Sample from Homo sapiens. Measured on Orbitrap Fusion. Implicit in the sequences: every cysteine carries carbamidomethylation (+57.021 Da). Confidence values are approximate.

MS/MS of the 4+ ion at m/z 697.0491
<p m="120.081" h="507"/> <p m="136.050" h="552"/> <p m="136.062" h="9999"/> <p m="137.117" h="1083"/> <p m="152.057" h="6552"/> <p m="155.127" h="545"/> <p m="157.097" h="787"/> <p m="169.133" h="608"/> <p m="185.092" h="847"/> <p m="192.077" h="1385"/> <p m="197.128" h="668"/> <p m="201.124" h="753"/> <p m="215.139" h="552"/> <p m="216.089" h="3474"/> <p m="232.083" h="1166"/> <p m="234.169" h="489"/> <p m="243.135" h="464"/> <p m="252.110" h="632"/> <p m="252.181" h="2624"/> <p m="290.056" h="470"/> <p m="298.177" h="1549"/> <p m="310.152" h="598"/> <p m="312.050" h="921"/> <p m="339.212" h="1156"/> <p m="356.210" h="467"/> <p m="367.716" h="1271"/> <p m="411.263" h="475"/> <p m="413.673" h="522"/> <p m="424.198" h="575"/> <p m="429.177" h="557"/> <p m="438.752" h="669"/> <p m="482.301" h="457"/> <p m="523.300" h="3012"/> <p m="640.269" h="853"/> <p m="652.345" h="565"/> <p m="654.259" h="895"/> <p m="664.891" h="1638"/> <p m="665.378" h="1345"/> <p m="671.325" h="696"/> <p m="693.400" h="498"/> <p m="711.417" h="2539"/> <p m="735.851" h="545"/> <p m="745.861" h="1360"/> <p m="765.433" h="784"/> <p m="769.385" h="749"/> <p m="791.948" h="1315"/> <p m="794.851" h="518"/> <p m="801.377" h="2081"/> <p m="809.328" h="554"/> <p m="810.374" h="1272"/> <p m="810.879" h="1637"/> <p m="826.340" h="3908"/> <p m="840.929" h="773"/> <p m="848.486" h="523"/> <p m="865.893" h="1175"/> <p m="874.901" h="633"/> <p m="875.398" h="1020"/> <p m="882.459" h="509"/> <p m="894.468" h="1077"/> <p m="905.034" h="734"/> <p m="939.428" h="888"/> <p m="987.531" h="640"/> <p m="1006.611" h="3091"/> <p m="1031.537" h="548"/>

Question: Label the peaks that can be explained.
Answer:
imm F	120.081
y1-H2O	137.117
y1	155.127
y2-H2O	234.169
y2	252.181
b3	310.152
y3	339.212
b8²⁺	413.673
b4	424.198
y5	523.300
b6	640.269
y6	652.345
y13-H3PO4²⁺	745.861
y7	765.433
y13²⁺	794.851
b8-NH3	809.328
y14-H3PO4²⁺	810.374
y14-H3PO4²⁺ 13C	810.879
b8	826.340
y15-H3PO4²⁺	874.901
y15-H3PO4²⁺ 13C	875.398
y8	894.468
b9	939.428
y9	1031.537

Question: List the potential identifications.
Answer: TAHNSEADLEES(ph)FNEHELEPSSPK(+8)
Confidence: near certain, 99%

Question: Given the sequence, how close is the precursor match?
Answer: That is an error of +1.1 ppm, since the calculated m/z is 697.0484.

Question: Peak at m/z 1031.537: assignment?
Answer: m/z 1031.537, ion y9, the last 9 residues (HELEPSSPK), charge 1+.

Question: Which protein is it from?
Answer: PHD finger protein 6 (PHF6, Q8IWS0), residues 134 to 157.

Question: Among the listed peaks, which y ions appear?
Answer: y1, y2, y3, y5, y6, y7, y8, y9 and y13.